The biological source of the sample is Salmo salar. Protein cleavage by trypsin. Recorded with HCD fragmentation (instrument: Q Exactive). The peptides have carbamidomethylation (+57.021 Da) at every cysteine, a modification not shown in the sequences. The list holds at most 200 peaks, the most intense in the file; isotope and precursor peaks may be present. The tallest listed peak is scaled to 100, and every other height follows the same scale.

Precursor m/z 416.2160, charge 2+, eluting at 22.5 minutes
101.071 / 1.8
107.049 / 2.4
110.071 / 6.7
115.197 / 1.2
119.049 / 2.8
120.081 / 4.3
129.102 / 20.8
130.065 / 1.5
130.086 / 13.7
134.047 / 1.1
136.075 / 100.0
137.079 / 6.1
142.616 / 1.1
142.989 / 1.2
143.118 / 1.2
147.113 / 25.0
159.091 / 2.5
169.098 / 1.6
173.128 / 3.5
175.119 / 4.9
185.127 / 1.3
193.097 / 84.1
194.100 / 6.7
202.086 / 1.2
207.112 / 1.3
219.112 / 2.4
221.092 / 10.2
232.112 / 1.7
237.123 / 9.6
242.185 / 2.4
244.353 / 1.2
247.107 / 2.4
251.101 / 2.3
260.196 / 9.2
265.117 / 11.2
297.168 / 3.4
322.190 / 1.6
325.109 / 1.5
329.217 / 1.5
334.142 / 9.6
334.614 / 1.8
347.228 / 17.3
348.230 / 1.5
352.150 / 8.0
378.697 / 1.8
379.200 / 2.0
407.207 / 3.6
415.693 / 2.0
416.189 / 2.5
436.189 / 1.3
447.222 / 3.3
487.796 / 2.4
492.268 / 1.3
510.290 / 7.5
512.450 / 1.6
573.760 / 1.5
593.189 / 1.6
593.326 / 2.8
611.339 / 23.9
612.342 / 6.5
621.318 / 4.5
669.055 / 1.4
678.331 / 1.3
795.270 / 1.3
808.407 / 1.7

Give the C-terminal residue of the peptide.
Lysine (K).

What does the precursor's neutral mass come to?
830.417 Da = 2 × (m/z − 1.00728).

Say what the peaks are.
y1 +K (147.113) | y2 +L (260.196) | y3 +S (347.228) | y4 +Y (510.290) | y5 +T (611.339) | b2 +GY (221.092) | y1-H2O (129.102) | y1-NH3 (130.086) | y2-H2O (242.185) | y3-H2O (329.217) | y5-H2O (593.326) | y5-H2O++ (297.168) | y6-H2O++ (378.697) | a2 (193.097) | p-H2O++ (407.207) | int YT-CO (237.123) | int YT-H2O (247.107) | int YS (251.101) | int YT (265.117) | int TYS (352.150) | immonium Y (136.075) | immonium Y 13C (137.079) | a2 13C (194.100) | y3 13C (348.230) | y5 13C (612.342)

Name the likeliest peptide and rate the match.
{"GYTYSLK": "99%"}

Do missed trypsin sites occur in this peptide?
It has none.